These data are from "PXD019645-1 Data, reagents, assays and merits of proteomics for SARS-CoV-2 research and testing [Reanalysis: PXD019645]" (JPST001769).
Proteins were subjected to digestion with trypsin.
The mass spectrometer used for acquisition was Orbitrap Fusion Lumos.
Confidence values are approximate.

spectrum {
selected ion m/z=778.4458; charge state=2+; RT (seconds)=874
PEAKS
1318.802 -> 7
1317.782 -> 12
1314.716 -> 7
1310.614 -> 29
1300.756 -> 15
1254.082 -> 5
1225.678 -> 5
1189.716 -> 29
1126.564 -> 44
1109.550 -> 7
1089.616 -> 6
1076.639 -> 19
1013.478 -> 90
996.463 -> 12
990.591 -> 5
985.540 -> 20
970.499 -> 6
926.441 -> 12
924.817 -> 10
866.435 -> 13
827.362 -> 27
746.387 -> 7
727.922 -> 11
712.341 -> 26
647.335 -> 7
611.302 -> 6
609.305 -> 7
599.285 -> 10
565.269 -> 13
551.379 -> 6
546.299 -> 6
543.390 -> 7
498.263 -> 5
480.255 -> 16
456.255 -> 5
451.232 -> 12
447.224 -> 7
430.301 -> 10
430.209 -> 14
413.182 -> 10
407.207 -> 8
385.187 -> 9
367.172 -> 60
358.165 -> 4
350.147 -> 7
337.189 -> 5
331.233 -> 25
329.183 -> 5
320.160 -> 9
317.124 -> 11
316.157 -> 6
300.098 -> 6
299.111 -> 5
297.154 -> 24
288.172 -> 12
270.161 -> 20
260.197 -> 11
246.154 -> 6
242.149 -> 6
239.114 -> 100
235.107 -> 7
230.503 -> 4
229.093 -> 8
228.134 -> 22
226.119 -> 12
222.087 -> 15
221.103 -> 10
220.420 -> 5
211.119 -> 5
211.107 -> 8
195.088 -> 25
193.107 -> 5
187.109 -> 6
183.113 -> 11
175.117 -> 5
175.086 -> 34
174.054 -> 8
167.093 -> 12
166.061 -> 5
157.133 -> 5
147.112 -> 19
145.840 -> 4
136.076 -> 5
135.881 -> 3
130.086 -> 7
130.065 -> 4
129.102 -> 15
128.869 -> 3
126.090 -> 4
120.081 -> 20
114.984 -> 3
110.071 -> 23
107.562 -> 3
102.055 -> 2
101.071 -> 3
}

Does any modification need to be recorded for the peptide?
No, none.

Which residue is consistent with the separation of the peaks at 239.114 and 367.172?
Between the peaks lies a gap of 128.058, matching glutamine (Q), for which the residue mass is 128.059.

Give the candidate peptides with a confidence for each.
THQLSLDAFLVALK, very high

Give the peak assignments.
y1 147.112, y2 260.197, y3 331.233, y4 430.301, y5 543.390, y10 1076.639, y11 1189.716, y12 1317.782, y13(2+) 727.922, b2 239.114, b3 367.172, b4 480.255, b8 866.435, y1-H2O 129.102, y1-NH3 130.086, y12-NH3 1300.756, b2-H2O 221.103, b3-NH3 350.147, a2 211.119, QLS internal 329.183, LDAF internal 447.224, immonium Q 101.071, immonium H 110.071, immonium F 120.081

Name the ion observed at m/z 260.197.
m/z 260.197 is due to y2, that is, the last 2 residues (LK), charge 1+.

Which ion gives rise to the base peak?
For m/z 239.114, the assignment is b2: the first 2 residues (TH), charge 1+.

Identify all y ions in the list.
y1, y2, y3, y4, y5, y10, y11, y12 and y13.